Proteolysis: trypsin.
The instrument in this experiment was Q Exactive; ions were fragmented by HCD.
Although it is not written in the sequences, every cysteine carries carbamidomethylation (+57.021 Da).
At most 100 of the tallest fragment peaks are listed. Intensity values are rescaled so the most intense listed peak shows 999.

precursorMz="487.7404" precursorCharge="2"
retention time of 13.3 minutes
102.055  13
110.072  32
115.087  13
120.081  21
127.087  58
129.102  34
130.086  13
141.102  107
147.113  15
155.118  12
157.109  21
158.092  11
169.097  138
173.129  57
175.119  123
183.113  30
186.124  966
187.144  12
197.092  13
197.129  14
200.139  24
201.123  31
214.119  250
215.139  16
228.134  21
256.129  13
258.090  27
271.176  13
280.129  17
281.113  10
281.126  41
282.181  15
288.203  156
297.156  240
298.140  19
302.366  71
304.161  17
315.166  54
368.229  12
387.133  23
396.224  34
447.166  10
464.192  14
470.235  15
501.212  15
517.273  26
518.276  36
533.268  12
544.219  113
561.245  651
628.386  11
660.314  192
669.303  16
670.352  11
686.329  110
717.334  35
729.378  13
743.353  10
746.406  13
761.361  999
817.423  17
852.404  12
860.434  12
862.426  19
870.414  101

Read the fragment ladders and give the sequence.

Precursor m/z = 487.7404, charge = 2+, neutral mass = 973.466 Da.

With water plus a proton (19.018) as the starting point, the y ladder from the C-terminus reads:
y1 175.119: +156.101 = R
y2 304.161: +129.042 = E
y3 464.192: +160.031 = C(+57.02)
y4 561.245: +97.053 = P
y5 660.314: +99.069 = V
y6 761.361: +101.047 = T
y7 860.434: +99.073 = V
MH+ exceeds the last y ion by 114.04, corresponding to N

For the b series, read from the N-terminus and start from a proton (1.007):
b2 214.119: +213.112 = a gap that may be G + R, or N + V (this step gives no order)
b3 315.166: +101.047 = T

NVTVPCER, calculated mass 973.465 Da, is the peptide that was matched.

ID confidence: 99%
Peak annotations: 102.055 immonium E | 157.109 y1-H2O | 158.092 y1-NH3 | 173.129 int(VT-CO) | 175.119 y1 | 183.113 int(VT-H2O) | 186.124 a2 | 197.092 b2-NH3 | 197.129 int(VP) | 201.123 int(VT) | 214.119 b2 | 258.090 int(PC) | 281.126 y4(2+) | 297.156 b3-H2O | 298.140 b3-NH3 | 304.161 y2 | 315.166 b3 | 387.133 int(PCE) | 396.224 b4-H2O | 447.166 y3-NH3 | 464.192 y3 | 544.219 y4-NH3 | 561.245 y4 | 660.314 y5 | 743.353 y6-H2O | 761.361 y6 | 860.434 y7